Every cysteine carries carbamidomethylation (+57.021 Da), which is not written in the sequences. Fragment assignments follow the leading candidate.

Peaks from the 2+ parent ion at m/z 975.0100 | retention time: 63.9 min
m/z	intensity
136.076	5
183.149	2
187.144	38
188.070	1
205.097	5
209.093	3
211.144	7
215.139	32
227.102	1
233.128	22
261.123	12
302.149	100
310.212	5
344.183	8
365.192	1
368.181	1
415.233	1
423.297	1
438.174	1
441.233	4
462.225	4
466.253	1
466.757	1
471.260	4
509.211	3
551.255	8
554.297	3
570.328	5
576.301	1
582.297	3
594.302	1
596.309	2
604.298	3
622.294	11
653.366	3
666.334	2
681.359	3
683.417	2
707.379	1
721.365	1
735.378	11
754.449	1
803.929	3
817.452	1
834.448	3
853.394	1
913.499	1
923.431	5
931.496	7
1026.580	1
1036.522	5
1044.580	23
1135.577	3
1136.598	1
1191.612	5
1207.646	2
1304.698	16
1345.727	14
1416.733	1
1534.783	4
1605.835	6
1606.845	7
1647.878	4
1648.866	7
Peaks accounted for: immonium Y = 136.08, PL-CO internal = 183.15, a2 = 187.14, y1 = 205.10, EP-H2O internal = 209.09, PL internal = 211.14, b2 = 215.14, EP internal = 227.10, PY-CO internal = 233.13, PY internal = 261.12, y2 = 302.15, PLV internal = 310.21, b3 = 344.18, HNI internal = 365.19, y3 = 415.23, PLVI internal = 423.30, GEHN internal = 438.17, b4 = 441.23, y8++ = 462.23, PYPL internal = 471.26, PYPLV internal = 570.33, a5 = 576.30, b5 = 604.30, y5 = 666.33, b8 = 913.50, y8 = 923.43, b9 = 1026.58, y9 = 1036.52, y10 = 1135.58, y12 = 1345.73, b14 = 1534.78, y14 = 1605.84, y14 isotope = 1606.85, b15 = 1647.88
Suggested sequence: TLEPYPLVIAGEHNIPW
Estimated confidence: 0.99
Modified residues: none
Molecular formula: C93H137N21O25
Intensity explained: 71%
Bonds covered: 11 of 16
Taxon: Homo sapiens

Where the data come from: Source organism: Homo sapiens. Fragmentation = HCD.